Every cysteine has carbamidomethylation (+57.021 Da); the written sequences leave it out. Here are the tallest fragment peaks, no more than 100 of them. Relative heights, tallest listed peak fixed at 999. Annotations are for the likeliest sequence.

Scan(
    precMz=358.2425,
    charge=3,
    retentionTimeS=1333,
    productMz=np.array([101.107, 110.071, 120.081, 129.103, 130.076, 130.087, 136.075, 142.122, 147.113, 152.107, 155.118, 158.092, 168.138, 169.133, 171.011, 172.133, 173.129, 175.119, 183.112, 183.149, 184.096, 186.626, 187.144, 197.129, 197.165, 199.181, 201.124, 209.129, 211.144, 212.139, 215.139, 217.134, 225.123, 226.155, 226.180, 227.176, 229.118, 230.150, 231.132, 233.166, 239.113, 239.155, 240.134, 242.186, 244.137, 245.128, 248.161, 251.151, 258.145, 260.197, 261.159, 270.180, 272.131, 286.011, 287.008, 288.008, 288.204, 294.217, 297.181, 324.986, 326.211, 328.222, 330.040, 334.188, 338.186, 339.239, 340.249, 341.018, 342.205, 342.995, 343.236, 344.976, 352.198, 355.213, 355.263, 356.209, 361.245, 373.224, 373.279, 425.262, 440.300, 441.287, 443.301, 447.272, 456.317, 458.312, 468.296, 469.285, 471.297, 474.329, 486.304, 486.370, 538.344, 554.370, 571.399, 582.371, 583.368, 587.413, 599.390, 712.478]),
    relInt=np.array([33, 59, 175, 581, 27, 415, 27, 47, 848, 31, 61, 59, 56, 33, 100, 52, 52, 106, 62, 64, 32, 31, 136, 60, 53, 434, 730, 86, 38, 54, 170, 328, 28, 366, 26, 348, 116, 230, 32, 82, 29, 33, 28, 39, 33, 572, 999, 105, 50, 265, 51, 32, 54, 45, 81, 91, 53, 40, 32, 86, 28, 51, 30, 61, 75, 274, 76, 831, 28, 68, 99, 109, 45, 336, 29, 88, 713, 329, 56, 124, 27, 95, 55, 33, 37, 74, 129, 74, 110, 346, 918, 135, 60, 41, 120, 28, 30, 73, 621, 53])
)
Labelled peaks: 147.113 is y1, 248.161 is y2, 361.245 is y3, 474.329 is y4, 587.413 is y5, 226.155 is b2, 373.224 is b3, 486.304 is b4, 599.390 is b5, 712.478 is b6, 129.103 is y1-H2O, 130.087 is y1-NH3, 230.150 is y2-H2O, 231.132 is y2-NH3, 343.236 is y3-H2O, 456.317 is y4-H2O, 209.129 is b2-NH3, 355.213 is b3-H2O, 468.296 is b4-H2O, 469.285 is b4-NH3, 582.371 is b5-NH3, 101.107 is a1, 458.312 is a4, 571.399 is a5, 187.144 is internal LT-CO, 197.129 is internal LT-H2O, 199.181 is internal LL-CO, 215.139 is internal LT, 217.134 is internal PF-CO, 227.176 is internal LL, 233.166 is internal FL-CO, 245.128 is internal PF, 261.159 is internal FL, 328.222 is internal ILT, 471.297 is internal PFLL, 120.081 is immonium F
Assignment: KPFLLILTK (0.99)
Modified residues: none | Calculated monoisotopic mass: 1071.7056 Da | Mass error: +0.1 ppm | Explained intensity: 65% | Backbone bonds with an ion: 7 of 8 | From protein: Uncharacterized protein (VC_1492, Q9KRZ1) | Residues: 283-291 | Neutral mass: 1071.706 Da | Residues the ladder does not order: K1-P2

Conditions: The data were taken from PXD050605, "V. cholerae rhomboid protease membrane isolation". Species: Vibrio cholerae O1 biovar El Tor str. N16961. Cells lysed by French Press, membranes pelleted by ultracentrifugation, SDS-PAGE gel cut into 10 bands, in-gel trypsin digestion, nanoLC-MS/MS on Orbitrap Fusion Lumos, data-dependent acquisition. The sample: strain: N16961; material: membrane fraction; fraction: gel band 10. Protein cleavage by trypsin. Data acquired on Orbitrap Fusion Lumos.